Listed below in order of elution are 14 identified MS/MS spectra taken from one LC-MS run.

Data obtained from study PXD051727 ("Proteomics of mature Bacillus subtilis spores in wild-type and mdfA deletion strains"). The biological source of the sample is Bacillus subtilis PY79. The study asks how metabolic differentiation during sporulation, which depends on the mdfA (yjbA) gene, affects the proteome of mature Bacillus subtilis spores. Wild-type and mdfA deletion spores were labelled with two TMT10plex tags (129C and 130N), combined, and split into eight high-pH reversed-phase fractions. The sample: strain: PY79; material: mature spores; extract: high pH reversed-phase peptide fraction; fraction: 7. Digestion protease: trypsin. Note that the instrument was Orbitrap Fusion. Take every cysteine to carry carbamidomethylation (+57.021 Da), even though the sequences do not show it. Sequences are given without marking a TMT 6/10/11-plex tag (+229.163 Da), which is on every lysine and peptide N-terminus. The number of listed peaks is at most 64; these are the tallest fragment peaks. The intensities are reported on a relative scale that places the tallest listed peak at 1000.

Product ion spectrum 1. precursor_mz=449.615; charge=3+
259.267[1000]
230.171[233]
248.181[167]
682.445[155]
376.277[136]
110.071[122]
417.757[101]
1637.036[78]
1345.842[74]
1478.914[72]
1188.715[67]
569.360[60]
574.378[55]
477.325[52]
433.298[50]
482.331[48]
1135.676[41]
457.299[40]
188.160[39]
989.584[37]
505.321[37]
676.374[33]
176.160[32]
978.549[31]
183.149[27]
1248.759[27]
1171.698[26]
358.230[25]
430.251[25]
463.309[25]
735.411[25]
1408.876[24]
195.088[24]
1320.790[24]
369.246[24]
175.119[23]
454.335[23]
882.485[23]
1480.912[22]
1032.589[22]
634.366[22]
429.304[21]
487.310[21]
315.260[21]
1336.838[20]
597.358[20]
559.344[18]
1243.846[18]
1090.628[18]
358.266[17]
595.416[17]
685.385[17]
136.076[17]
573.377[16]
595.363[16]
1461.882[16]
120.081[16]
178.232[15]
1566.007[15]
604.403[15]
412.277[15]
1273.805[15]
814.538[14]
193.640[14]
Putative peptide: RLITEEK (good, 90%)
Fragment ions: 193.64 [b1++], 230.17 [intact tag], 358.27 [y1-H2O], 376.28 [y1], 482.33 [b2-NH3], 487.31 [y2-H2O], 505.32 [y2], 595.42 [b3-NH3], 634.37 [y3], 735.41 [y4]

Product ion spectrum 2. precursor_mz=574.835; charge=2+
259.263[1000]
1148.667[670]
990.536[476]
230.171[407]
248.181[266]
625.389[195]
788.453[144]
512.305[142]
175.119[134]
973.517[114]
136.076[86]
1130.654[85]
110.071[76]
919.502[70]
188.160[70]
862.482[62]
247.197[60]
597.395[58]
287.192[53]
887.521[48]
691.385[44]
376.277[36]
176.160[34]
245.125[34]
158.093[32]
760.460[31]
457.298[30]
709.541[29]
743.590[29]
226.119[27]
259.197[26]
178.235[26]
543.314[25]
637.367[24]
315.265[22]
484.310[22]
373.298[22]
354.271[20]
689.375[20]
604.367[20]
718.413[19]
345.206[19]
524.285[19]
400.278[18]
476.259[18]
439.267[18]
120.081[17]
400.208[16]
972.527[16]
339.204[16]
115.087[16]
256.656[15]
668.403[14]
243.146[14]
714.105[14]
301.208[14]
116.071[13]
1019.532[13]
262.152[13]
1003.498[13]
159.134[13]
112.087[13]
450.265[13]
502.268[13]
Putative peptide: GPQIYVSR (firm, 99%)
Fragment ions: 112.09 [R-NH3 immonium], 136.08 [Y immonium], 158.09 [y1-NH3], 175.12 [y1], 230.17 [intact tag], 245.13 [y2-NH3], 259.20 [a1], 262.15 [y2], 287.19 [b1], 339.20 [int(PQI)], 484.31 [a3], 502.27 [int(PQIY)], 512.31 [b3], 524.29 [y4], 597.40 [a4], 625.39 [b4], 637.37 [y5], 760.46 [a5], 788.45 [b5], 862.48 [y7], 887.52 [b6], 1148.67 [precursor]

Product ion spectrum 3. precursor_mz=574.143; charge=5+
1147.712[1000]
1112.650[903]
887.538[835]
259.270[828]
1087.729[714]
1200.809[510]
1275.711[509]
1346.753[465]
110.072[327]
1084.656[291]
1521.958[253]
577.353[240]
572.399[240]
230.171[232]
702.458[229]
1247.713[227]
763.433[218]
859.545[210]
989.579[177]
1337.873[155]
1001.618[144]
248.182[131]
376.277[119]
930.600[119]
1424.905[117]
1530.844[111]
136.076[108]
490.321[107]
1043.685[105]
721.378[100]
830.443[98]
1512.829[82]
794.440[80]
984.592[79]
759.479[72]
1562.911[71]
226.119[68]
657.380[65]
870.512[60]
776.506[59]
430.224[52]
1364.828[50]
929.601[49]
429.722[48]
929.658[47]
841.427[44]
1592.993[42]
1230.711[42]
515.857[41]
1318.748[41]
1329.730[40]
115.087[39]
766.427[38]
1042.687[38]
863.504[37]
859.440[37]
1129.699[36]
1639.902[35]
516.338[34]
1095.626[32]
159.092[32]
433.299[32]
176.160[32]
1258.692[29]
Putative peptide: KNGQPQYAPSHLGTKPVK (good, 90%)
Fragment ions: 110.07 [H immonium], 136.08 [Y immonium], 230.17 [intact tag], 376.28 [y1], 515.86 [y5++], 516.34 [int(GTK)], 572.40 [y3], 929.66 [y4], 1087.73 [y6], 1200.81 [y7], 1337.87 [y8], 1424.91 [y9], 1512.83 [b10-NH3], 1521.96 [y10], 1592.99 [y11]

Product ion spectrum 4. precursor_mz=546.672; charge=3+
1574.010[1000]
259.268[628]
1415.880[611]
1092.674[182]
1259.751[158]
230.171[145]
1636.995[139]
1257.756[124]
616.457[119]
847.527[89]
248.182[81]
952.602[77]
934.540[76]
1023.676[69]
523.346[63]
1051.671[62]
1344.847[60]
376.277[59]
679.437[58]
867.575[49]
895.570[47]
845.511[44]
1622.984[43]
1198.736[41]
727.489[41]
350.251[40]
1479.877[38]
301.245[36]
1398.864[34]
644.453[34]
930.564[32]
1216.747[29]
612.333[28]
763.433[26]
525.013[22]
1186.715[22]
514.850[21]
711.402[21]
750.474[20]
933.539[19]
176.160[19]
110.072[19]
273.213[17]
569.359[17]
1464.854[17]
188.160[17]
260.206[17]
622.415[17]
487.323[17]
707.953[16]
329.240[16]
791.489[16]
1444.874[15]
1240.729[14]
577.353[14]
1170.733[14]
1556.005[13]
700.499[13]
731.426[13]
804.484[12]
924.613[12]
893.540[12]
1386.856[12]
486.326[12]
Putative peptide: GKM(ox)PAGVFK (good, 90%)
Fragment ions: 230.17 [intact tag], 376.28 [y1], 523.35 [y2], 616.46 [a2], 622.42 [y3], 644.45 [b2], 679.44 [y4], 727.49 [b3-CH4SO], 750.47 [y5], 791.49 [b3], 847.53 [y6], 930.56 [y7-CH4SO], 952.60 [b6-CH4SO], 1051.67 [b7-CH4SO], 1198.74 [b8-CH4SO]

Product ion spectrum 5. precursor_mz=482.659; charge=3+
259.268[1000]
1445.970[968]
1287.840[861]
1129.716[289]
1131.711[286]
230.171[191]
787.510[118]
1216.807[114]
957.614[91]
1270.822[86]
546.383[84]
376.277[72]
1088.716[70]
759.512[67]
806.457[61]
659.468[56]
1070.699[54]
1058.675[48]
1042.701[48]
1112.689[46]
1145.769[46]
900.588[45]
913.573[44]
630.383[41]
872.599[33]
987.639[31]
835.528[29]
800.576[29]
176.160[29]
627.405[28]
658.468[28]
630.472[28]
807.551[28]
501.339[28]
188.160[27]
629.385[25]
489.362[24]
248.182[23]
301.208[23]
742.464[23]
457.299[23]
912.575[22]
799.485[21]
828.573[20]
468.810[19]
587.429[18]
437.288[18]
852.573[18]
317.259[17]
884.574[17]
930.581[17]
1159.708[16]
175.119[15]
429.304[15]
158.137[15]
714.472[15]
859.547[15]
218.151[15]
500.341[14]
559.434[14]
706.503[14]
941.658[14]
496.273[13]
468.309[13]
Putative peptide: AKELGLK (good, 90%)
Fragment ions: 230.17 [intact tag], 301.21 [b1], 376.28 [y1], 489.36 [y2], 546.38 [y3], 630.47 [a2], 658.47 [b2], 659.47 [y4], 759.51 [a3], 787.51 [b3], 872.60 [a4], 900.59 [b4], 957.61 [b5], 1042.70 [a6], 1070.70 [b6], 1145.77 [y6], 1445.97 [precursor]

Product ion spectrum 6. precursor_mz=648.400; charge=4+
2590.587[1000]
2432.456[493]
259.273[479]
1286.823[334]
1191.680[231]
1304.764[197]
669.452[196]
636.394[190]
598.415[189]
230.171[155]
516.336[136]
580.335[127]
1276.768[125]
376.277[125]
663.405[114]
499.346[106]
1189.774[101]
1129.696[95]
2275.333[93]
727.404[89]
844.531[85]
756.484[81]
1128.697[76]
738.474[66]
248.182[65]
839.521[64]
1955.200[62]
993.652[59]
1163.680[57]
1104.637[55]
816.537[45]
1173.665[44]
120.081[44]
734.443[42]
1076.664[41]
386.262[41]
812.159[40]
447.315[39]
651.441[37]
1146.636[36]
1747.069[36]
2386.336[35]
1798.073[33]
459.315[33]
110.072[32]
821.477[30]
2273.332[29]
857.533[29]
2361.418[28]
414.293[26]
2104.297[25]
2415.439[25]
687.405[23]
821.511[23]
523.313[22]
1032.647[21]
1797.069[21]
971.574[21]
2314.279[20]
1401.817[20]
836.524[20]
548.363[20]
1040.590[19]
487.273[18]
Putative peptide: EQKPYSLPPVKPYK (firm, 99%)
Fragment ions: 230.17 [intact tag], 376.28 [y1], 487.27 [b2], 636.39 [y3], 651.44 [int(PPVK)], 816.54 [a3], 844.53 [b3], 993.65 [y4], 1163.68 [a6], 1173.67 [b6-H2O], 1189.77 [y6], 1191.68 [b6], 1276.77 [a7], 1286.82 [y7], 1304.76 [b7], 1401.82 [b8], 1747.07 [y11], 1955.20 [b11], 2590.59 [precursor]

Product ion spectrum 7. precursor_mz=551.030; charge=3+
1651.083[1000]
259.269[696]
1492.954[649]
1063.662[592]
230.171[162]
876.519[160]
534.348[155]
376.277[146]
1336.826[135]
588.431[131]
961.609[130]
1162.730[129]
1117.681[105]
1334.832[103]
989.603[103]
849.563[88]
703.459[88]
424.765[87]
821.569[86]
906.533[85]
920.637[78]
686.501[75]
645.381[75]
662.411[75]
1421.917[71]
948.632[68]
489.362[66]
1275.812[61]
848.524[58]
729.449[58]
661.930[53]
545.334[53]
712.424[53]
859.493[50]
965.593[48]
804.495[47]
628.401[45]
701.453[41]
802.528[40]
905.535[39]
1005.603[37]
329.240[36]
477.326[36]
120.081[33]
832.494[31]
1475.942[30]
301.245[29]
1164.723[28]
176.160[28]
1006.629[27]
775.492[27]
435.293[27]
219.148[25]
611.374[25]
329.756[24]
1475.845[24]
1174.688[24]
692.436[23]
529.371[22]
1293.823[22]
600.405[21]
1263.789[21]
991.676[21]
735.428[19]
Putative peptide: VKYVDVIK (firm, 99%)
Fragment ions: 230.17 [intact tag], 301.25 [a1], 329.24 [b1], 376.28 [y1], 489.36 [y2], 588.43 [y3], 661.93 [y7++], 686.50 [b2], 703.46 [y4], 735.43 [int(KYVD)], 802.53 [y5], 821.57 [a3], 849.56 [b3], 920.64 [a4], 948.63 [b4], 965.59 [y6], 1063.66 [b5], 1162.73 [b6], 1275.81 [b7], 1651.08 [precursor]

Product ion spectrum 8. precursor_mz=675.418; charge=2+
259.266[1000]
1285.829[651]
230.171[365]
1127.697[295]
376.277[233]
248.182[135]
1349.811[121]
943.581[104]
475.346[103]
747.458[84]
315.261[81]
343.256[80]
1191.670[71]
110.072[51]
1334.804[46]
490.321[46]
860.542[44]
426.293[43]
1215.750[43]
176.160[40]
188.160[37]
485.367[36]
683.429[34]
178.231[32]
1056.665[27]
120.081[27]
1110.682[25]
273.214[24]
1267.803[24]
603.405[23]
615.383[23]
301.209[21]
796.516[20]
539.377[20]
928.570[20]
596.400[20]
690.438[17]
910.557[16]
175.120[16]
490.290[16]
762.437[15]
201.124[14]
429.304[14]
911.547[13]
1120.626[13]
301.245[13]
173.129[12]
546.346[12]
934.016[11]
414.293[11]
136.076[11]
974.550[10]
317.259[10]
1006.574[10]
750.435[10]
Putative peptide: LM(ox)IGSINK (good, 90%)
Fragment ions: 230.17 [intact tag], 315.26 [a1], 343.26 [b1], 376.28 [y1], 426.29 [b2-CH4SO], 490.29 [b2], 490.32 [y2], 539.38 [b3-CH4SO], 596.40 [b4-CH4SO], 603.41 [y3], 683.43 [b5-CH4SO], 690.44 [y4], 747.46 [y5], 796.52 [b6-CH4SO], 860.54 [y6], 910.56 [b7-CH4SO], 943.58 [y7-CH4SO], 974.55 [b7]

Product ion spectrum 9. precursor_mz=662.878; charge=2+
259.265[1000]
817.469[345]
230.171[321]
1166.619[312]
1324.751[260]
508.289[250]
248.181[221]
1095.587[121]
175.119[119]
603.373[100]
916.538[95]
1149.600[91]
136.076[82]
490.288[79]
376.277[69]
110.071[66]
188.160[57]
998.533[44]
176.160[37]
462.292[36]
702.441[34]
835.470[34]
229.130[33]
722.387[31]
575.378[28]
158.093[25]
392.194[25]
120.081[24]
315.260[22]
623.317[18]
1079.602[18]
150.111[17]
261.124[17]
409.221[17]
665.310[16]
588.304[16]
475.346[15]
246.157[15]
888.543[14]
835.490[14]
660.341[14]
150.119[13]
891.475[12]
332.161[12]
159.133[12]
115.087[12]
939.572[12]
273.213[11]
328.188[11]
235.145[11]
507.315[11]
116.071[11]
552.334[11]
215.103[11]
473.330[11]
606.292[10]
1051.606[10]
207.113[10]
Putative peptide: PYIVDVYAR (firm, 99%)
Fragment ions: 136.08 [Y immonium], 158.09 [y1-NH3], 175.12 [y1], 229.13 [y2-NH3], 230.17 [intact tag], 246.16 [y2], 328.19 [int(IVD)], 392.19 [y3-NH3], 409.22 [y3], 462.29 [a2], 490.29 [b2], 508.29 [y4], 575.38 [a3], 603.37 [b3], 606.29 [y5-NH3], 623.32 [y5], 702.44 [b4], 722.39 [y6], 817.47 [b5], 835.47 [y7], 888.54 [a6], 916.54 [b6], 998.53 [y8], 1051.61 [a7], 1079.60 [b7], 1324.75 [precursor]

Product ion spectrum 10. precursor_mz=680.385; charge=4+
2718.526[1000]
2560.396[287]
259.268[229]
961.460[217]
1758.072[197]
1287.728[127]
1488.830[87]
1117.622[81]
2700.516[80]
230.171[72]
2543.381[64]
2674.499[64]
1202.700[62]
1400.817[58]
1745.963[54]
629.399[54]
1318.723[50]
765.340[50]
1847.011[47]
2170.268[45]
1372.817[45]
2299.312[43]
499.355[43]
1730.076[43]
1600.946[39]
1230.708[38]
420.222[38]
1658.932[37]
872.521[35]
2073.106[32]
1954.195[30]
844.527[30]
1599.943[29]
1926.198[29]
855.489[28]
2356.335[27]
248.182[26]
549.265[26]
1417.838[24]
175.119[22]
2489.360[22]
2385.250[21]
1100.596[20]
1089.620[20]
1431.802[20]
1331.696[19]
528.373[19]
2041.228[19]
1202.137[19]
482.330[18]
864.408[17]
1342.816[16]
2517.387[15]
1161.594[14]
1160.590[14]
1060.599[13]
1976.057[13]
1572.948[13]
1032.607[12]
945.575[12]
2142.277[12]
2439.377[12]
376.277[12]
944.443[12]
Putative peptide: IRFPETSGIGIKPVSEEGTSR (firm, 99%)
Fragment ions: 175.12 [y1], 230.17 [intact tag], 420.22 [y4], 482.33 [b2-NH3], 499.36 [b2], 528.37 [int(GIK)], 549.27 [y5], 629.40 [b3-NH3], 765.34 [y7], 844.53 [a5], 855.49 [b5-NH3], 864.41 [y8], 872.52 [b5], 944.44 [y9-NH3], 961.46 [y9], 1032.61 [a7], 1060.60 [b7], 1100.60 [b8-NH3], 1117.62 [b8], 1230.71 [b9], 1287.73 [b10], 1318.72 [y10], 1372.82 [a11], 1400.82 [b11], 1431.80 [y11], 1488.83 [y12], 1658.93 [y14], 1730.08 [a12], 1745.96 [y15], 1758.07 [b12], 1847.01 [y16], 1926.20 [a14], 1954.20 [b14], 1976.06 [y17], 2041.23 [b15], 2073.11 [y18], 2142.28 [a16], 2170.27 [b16], 2299.31 [b17], 2356.34 [b18], 2439.38 [b19-H2O], 2718.53 [precursor]

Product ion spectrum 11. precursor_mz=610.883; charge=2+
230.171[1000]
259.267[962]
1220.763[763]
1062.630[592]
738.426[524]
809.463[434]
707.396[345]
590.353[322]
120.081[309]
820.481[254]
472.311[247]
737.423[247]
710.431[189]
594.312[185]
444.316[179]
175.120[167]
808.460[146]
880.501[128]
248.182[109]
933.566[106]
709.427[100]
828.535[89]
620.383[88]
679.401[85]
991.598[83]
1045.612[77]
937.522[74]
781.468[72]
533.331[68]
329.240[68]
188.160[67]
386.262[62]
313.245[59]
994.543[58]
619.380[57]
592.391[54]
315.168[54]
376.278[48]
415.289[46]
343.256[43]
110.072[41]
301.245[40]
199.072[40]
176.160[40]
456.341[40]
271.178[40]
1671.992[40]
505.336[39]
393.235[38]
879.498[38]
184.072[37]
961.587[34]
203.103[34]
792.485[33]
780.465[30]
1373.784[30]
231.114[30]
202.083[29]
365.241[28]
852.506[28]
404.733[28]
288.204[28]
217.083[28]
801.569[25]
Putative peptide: YSNLIILR (good, 90%)
Fragment ions: 175.12 [y1], 230.17 [intact tag], 271.18 [y2-NH3], 288.20 [y2], 365.24 [a1], 393.24 [b1], 594.31 [b3], 679.40 [a4], 707.40 [b4], 792.49 [a5], 820.48 [b5], 828.54 [y7], 933.57 [b6], 1220.76 [precursor]

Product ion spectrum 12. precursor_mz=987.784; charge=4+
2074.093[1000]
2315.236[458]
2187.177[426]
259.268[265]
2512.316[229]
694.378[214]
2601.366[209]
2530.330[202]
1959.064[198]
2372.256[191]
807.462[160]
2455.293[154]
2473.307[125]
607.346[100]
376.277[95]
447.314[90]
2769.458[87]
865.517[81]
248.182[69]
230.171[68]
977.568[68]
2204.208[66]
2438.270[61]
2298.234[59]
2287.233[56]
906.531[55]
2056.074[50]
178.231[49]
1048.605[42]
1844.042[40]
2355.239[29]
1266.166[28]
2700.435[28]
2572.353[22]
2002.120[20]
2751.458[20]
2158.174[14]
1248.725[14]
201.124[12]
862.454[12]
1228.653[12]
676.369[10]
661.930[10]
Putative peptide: YKDKVCTFNDDIQGTGAVSLAAVLSCAK (good, 90%)
Fragment ions: 201.12 [int(SL)], 230.17 [intact tag], 376.28 [y1], 447.31 [y2], 607.35 [y3], 676.37 [y4-H2O], 694.38 [y4], 807.46 [y5], 865.52 [b3], 906.53 [y6], 977.57 [y7], 1048.61 [y8], 1228.65 [b15-NH3++], 1248.73 [y10], 1844.04 [b9], 1959.06 [b10], 2056.07 [b11-H2O], 2074.09 [b11], 2187.18 [b12], 2287.23 [a13], 2315.24 [b13], 2355.24 [b14-NH3], 2372.26 [b14], 2455.29 [b15-H2O], 2473.31 [b15], 2512.32 [b16-H2O], 2530.33 [b16], 2601.37 [b17], 2700.44 [b18], 2769.46 [b19-H2O]

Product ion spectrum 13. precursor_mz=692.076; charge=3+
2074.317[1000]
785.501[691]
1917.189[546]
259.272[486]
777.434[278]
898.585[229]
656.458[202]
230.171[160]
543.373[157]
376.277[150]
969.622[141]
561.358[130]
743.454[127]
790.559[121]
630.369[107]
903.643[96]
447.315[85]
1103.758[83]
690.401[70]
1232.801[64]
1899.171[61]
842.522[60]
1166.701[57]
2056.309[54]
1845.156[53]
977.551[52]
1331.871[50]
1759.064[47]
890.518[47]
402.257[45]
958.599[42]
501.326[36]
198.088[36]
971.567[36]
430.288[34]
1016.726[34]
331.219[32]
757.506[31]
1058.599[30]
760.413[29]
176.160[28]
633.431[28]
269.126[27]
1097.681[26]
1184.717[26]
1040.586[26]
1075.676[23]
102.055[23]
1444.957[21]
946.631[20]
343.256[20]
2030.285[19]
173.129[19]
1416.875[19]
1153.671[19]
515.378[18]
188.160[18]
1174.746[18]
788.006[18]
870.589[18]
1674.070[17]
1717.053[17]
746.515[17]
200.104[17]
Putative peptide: LSLIELAQSISENAK (firm, 99%)
Fragment ions: 102.06 [E immonium], 230.17 [intact tag], 343.26 [b1], 376.28 [y1], 430.29 [b2], 447.32 [y2], 515.38 [a3], 543.37 [b3], 561.36 [y3], 656.46 [b4], 690.40 [y4], 757.51 [a5], 760.41 [y5-NH3], 777.43 [y5], 785.50 [b5], 870.59 [a6], 890.52 [y6], 898.59 [b6], 969.62 [b7], 977.55 [y7], 1097.68 [b8], 1166.70 [b9-H2O], 1184.72 [b9]
Further peaks fit a co-eluting peptide: TAVELVESLLGKK (3+, m/z 692.11): 402.26 [b2], 501.33 [b3], 630.37 [b4], 743.45 [b5], 790.56 [y3], 842.52 [b6], 903.64 [y4], 971.57 [b7], 1016.73 [y5], 1058.60 [b8], 1103.76 [y6], 1232.80 [y7], 1331.87 [y8], 1444.96 [y9]

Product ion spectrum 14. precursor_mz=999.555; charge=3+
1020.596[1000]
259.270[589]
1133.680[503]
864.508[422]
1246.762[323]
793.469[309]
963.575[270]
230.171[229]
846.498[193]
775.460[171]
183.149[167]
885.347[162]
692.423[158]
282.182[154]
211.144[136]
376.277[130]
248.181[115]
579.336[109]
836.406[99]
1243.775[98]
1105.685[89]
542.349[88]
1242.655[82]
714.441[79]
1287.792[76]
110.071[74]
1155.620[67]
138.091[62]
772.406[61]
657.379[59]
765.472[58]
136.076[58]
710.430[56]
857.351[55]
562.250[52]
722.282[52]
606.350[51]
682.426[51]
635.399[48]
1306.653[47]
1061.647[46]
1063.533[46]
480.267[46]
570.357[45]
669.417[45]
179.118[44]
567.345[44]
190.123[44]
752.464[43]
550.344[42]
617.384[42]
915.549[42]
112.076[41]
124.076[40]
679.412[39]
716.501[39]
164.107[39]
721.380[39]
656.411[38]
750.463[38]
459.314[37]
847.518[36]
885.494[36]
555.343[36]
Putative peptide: YSVLTAVGLLPIAVSGVNIDDM(ox)M(ox)K (good, 90%)
Fragment ions: 136.08 [Y immonium], 183.15 [int(LP-CO)], 211.14 [int(LP)], 230.17 [intact tag], 282.18 [int(PIA)], 376.28 [y1], 459.31 [y2-CH4SO], 480.27 [b2], 579.34 [b3], 606.35 [y3-CH4SO], 692.42 [b4], 721.38 [y4-CH4SO], 765.47 [a5], 775.46 [b5-H2O], 793.47 [b5], 836.41 [y5-CH4SO], 846.50 [b6-H2O], 864.51 [b6], 963.58 [b7], 1020.60 [b8], 1063.53 [y7-CH4SO], 1105.69 [a9], 1133.68 [b9], 1246.76 [b10], 1306.65 [y10-CH4SO]